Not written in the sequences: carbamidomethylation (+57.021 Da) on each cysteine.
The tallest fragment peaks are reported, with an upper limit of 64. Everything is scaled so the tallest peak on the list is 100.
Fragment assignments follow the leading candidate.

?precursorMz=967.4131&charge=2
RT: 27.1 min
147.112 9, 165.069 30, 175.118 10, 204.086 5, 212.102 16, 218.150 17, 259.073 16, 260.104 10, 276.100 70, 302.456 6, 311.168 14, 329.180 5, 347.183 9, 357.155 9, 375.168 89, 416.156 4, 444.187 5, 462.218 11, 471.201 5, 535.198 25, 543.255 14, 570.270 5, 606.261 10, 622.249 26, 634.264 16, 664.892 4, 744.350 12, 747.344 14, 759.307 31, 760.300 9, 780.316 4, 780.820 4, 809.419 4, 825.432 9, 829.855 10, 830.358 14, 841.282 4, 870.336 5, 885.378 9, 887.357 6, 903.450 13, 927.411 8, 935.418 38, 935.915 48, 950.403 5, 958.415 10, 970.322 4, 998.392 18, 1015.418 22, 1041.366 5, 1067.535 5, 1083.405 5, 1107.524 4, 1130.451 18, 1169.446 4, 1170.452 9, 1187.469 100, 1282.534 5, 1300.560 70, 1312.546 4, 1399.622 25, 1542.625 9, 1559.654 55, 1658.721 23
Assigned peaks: 147.112 [y1]; 218.150 [y2]; 462.218 [y4]; 622.249 [y5]; 759.307 [y6]; 887.357 [y7]; 1015.418 [y8]; 1130.451 [y9]; 1187.469 [y10]; 1300.560 [y11]; 1399.622 [y12]; 1559.654 [y13]; 1658.721 [y14]; 276.100 [b2]; 375.168 [b3]; 535.198 [b4]; 634.264 [b5]; 747.344 [b6]; 329.180 [y3-H2O]; 870.336 [y7-NH3]; 998.392 [y8-NH3]; 1170.452 [y10-NH3]; 1282.534 [y11-H2O]; 1542.625 [y13-NH3]; 885.378 [y15-NH3^2]; 212.102 [b2-CH4SO]; 259.073 [b2-NH3]; 311.168 [b3-CH4SO]; 357.155 [b3-H2O]; 471.201 [b4-CH4SO]; 570.270 [b5-CH4SO]; 260.104 [internal VC]
Plausible peptides:
1. M(ox)QVCVLGDQQHCDEAK [secure]
PTMs: oxidation on M1
Elemental formula: C76H124N24O29S3
Calculated mass: 1932.8128 Da
Cleavages seen: 13 of 15
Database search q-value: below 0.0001
Stretches of unproven order: M1-Q2, D13-E14

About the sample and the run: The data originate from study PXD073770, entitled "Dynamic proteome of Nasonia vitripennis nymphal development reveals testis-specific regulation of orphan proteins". Sampled organism(s): Nasonia vitripennis. Protein digestion was performed with trypsin. The instrument in this experiment was Q Exactive HF.